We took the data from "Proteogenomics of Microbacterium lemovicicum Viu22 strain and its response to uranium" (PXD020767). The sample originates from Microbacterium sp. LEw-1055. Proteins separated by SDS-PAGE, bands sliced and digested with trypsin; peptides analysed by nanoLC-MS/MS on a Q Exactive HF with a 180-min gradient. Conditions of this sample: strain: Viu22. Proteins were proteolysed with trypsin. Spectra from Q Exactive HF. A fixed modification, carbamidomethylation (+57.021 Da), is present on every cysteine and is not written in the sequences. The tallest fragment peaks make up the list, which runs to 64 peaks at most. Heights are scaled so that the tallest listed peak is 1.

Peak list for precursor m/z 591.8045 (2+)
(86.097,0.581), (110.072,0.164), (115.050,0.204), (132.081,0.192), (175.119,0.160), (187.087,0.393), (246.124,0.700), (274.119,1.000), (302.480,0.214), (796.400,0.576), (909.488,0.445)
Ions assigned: 175.119 = y(1) +R | 796.400 = y(7) | 909.488 = y(8) +I | 274.119 = b(2) +SW | 246.124 = a(2) | 86.097 = imm. L/I | 110.072 = imm. H
Candidate: SWIGENAIHR
Estimated confidence: fairly confident, 90%
Other candidates: none close
Modifications: none
Calculated mass: 1181.5942 Da
Error: +0.2 ppm
Matched intensity: 78%
Bonds covered: 3 of 9
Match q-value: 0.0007